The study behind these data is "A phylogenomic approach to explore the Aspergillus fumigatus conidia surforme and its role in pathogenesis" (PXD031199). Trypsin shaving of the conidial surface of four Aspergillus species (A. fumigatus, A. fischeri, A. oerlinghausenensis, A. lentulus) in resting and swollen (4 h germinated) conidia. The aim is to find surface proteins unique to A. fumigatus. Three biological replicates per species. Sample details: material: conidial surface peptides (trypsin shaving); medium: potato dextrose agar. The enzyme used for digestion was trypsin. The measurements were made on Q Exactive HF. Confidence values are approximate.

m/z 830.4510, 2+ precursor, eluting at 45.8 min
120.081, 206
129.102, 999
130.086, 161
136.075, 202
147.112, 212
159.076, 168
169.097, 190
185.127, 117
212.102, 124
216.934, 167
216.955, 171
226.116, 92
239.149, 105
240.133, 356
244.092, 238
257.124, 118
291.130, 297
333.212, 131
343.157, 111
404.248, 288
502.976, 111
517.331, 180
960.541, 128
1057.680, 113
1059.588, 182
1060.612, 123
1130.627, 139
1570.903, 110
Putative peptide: ASDQKAVDQSILASVK (0.99)
Modifications: none
Chemical formula: C70H122N20O26
Calculated mass: 1658.8839 Da
Precursor mass error: +2.1 ppm
Matched intensity: 49%
Bond coverage: 8 of 15
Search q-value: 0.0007
Order taken from the database: A1-S2, D3-K5, D8-I11, S14-V15
Assigned peaks: 129.102 y1-H2O | 404.248 y4 | 147.112 y1 | 1059.588 y10 | 517.331 y5 | 159.076 b2 | 130.086 y1-NH3 | 1130.627 y11 | 333.212 y3 | 960.541 y9 | 343.157 internal VDQ